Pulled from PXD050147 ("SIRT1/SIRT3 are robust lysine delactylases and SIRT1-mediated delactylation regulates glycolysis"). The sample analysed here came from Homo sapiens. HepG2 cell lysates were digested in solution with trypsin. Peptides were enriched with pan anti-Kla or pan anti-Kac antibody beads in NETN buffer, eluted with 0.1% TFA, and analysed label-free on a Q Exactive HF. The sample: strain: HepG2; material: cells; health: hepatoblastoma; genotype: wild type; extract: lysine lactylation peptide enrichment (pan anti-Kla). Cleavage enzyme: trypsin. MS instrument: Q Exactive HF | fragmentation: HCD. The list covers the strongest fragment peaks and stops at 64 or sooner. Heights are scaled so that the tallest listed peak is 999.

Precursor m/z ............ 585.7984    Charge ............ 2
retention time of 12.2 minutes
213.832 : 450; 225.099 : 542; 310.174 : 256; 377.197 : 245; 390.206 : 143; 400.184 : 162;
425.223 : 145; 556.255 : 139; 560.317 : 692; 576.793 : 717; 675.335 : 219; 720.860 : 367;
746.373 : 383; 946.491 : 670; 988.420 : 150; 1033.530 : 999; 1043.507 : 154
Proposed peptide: HSK[+72.0211]ADGLAGSR
Assignment confidence: 90%
Modified residues: lactylation on K3
Molecular formula: C47H79N17O18
Monoisotopic mass: 1169.5789 Da
Precursor mass error: +2.9 ppm
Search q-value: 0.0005
Protein match: Ataxin-1 (ATXN1, P54253)
Position in protein: 710-720
Organism: Homo sapiens
Peaks accounted for: y4 = 390.206 | y6 = 560.317 | y7 = 675.335 | y8 = 746.373 | y9 = 946.491 | y10 = 1033.530 | b2 = 225.099 | b3 = 425.223 | precursor-H2O^2+ = 576.793